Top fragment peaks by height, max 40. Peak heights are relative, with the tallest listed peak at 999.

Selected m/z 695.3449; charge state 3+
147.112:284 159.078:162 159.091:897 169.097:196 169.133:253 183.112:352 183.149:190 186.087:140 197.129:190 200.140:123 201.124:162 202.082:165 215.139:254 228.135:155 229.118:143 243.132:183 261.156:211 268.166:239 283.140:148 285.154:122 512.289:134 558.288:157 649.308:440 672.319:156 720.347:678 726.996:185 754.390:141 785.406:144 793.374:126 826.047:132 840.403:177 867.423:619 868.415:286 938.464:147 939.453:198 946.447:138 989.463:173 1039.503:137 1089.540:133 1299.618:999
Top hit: IN(deam)ADEKLPYTAFANSDSVK (fairly confident, 90%)
Modified residues: deamidation on N2
Formula: C92H142N22O33
Calculated mass: 2083.0110 Da
Backbone bonds with an ion: 9 of 18
Neutral mass: 2083.013 Da
Order not fixed by the main ion series: I1-N2, A3-K6, P8-Y9, N14-V18
Peak assignments: y1 147.11 | a2 201.12 | b2 229.12 | y6 649.31 | b6 672.32 | y7 720.35 | b7 785.41 | y8 867.42 | y9 938.46 | y10 1039.50 | y12 1299.62

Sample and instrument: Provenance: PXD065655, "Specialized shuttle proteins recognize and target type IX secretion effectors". Sample from Flavobacterium johnsoniae. Cells cross-linked with DSSO, lysed in DDM, anti-GFP agarose pull-down, short SDS-PAGE stacking, in-gel trypsin digest; nanoLC C18 50 cm, Q Exactive Plus, data-dependent top-10 HCD, label-free quantification. The sample: strain: CJ1827 (streptomycin-resistant derivative of ATCC 17061); material: cell lysate; medium: Casitone Yeast Extract (CYE); extract: anti-GFP co-immunoprecipitation after DSSO cross-linking. Cleavage enzyme: trypsin. The data come from Q Exactive Plus. Processing: isotope clusters collapsed and converted to charge 1; other peaks left as measured.